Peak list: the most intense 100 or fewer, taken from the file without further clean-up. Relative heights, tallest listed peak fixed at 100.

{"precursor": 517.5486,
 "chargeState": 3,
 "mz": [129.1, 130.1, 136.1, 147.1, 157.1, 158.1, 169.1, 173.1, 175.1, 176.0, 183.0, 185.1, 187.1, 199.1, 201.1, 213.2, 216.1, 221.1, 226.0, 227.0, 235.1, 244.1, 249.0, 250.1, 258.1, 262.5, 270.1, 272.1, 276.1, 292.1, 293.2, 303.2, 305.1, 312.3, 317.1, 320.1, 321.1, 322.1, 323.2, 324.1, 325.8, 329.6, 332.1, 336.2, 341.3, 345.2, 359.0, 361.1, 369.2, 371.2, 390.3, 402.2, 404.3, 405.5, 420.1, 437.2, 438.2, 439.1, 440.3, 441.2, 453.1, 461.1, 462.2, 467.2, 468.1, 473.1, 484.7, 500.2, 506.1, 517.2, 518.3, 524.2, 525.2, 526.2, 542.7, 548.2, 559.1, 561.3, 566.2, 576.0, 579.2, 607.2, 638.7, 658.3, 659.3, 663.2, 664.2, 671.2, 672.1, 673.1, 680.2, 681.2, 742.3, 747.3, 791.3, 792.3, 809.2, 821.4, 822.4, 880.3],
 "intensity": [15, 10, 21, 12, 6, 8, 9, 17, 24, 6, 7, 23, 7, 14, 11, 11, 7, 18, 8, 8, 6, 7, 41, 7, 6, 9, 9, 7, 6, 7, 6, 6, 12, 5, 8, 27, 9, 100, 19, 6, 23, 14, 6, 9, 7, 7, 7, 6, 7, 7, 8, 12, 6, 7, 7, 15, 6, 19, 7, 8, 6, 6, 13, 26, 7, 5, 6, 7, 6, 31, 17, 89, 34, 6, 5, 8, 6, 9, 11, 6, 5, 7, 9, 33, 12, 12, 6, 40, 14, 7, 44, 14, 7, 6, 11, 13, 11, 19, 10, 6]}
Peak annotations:
| m/z | ion |
|---|---|
| 175.1 | y1 |
| 322.1 | y2 |
| 437.2 | y3 |
| 566.2 | y4 |
| 680.2 | y5 |
| 880.3 | y7 |
| 542.7 | y9^2 |
| 249.0 | b2 |
| 320.1 | b3 |
| 467.2 | b4 |
| 524.2 | b5 |
| 671.2 | b6 |
| 336.2 | b6^2 |
| 742.3 | b7 |
| 157.1 | y1-H2O |
| 158.1 | y1-NH3 |
| 305.1 | y2-NH3 |
| 420.1 | y3-NH3 |
| 548.2 | y4-H2O |
| 663.2 | y5-NH3 |
| 791.3 | y6-H2O |
| 792.3 | y6-NH3 |
| 506.1 | b5-H2O |
| 221.1 | a2 |
| 292.1 | a3 |
| 439.1 | a4 |
| 438.2 | y3+i |
| 468.1 | b4+i |
| 525.2 | b5+i |
| 664.2 | y5-NH3+i |
| 672.1 | b6+i |
| 681.2 | y5+i |
Possible peptides:
1. [-17.0265]-QHAFGM[+15.9949]AENEDFR	high
Modified residues: ammonia loss on the N-terminus and oxidation on M6; Elemental formula: C66H91N19O23S; Theoretical neutral mass: 1549.6256 Da; Error: -1.0 ppm; Share of listed intensity explained: 49%; Backbone bonds with an ion: 11 of 12; Measured neutral mass: 1549.624 Da; Order not fixed by the main ion series: Q1-H2

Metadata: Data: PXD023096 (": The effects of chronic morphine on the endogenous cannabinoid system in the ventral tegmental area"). Origin (species): Rattus norvegicus. Sample conditions: strain: Sprague Dawley; material: ventral tegmental area tissue; extract: RIPA lysate, SDS-PAGE in-gel trypsin digest. For these measurements the instrument was Orbitrap Fusion Lumos. Fragment tolerance: 0.5 m/z.